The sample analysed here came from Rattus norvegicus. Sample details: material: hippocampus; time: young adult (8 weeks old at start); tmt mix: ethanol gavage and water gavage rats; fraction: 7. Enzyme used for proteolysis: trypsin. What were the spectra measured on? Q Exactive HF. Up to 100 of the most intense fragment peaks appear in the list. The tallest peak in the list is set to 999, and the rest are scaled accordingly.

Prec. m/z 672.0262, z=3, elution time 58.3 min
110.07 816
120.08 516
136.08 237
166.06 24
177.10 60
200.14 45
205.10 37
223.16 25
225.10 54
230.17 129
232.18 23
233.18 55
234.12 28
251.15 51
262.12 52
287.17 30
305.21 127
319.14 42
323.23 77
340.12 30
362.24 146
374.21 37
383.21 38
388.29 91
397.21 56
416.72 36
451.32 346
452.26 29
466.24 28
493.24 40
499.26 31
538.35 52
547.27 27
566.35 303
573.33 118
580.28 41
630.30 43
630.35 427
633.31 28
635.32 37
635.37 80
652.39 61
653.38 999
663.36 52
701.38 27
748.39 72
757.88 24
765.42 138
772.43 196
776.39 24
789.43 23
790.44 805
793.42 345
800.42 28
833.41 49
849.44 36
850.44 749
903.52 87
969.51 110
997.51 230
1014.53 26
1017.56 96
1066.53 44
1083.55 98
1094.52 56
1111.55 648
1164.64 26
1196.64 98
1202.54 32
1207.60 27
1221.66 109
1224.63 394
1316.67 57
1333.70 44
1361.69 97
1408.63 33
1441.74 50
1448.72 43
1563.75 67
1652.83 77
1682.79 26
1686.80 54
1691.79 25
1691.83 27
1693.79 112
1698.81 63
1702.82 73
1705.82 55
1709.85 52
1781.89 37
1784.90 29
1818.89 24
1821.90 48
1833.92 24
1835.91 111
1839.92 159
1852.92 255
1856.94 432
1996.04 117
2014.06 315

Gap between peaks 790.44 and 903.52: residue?
A gap of 113.08 fits leucine or isoleucine (L/I), residue mass 113.08.

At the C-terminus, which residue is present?
Lysine (K).

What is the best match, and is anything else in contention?
[TMTpro]-GPNGYGFNLHSDK[TMTpro] (confident)

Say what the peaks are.
- 653.38: y3
- 110.07: imm. H
- 790.44: y4
- 850.44: b6
- 1111.55: b8
- 120.08: imm. F
- 630.35: b4
- 1224.63: b9
- 451.32: y1
- 793.42: b5
- 2014.06: precursor
- 566.35: y2
- 136.08: imm. Y
- 997.51: b7
- 772.43: y4-18
- 362.24: b1
- 765.42: a5
- 305.21: whole tag
- 573.33: b3
- 969.51: a7
- 1221.66: y8
- 1196.64: a9
- 1083.55: a8
- 1361.69: b10
- 1017.56: y6
- 903.52: y5
- 635.37: y3-18
- 1652.83: y12
- 1563.75: b12
- 177.10: int(GF-28)
- 1094.52: b8-17
- 225.10: int(HS)
- 262.12: int(FN)
- 251.15: int(LH)
- 1441.74: y10
- 833.41: b6-17
- 1333.70: a10
- 1448.72: b11
- 319.14: int(GFN)
- 205.10: int(GF)
- 340.12: int(HSD)
- 452.26: y5^2
- 234.12: int(FN-28)
- 1207.60: b9-17
- 1164.64: y7
- 223.16: int(LH-28)
- 776.39: b5-17

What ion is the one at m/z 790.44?
m/z 790.44, ion y4, the last 4 residues (HSDK), charge 1+.

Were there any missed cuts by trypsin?
None.

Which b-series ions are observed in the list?
b1, b3, b4, b5, b6, b7, b8, b9, b10, b11 and b12.